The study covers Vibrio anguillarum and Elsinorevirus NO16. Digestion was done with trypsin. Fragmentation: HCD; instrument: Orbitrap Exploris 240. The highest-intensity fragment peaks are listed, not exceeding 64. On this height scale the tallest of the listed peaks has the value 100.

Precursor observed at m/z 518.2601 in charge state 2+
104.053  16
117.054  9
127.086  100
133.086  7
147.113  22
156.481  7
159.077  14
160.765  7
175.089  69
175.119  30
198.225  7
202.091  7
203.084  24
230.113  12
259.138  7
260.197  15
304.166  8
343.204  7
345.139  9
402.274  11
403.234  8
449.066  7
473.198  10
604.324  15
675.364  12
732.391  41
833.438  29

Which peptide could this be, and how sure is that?
1. AMTGASDAAIK: 0.99

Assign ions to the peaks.
104.053 (M immonium) | 147.113 (y1) | 159.077 (TG internal) | 175.089 (a2) | 203.084 (b2) | 230.113 (TGA internal) | 260.197 (y2) | 345.139 (ASDA internal) | 402.274 (y4) | 604.324 (y6) | 675.364 (y7) | 732.391 (y8) | 833.438 (y9)

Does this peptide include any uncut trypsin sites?
None.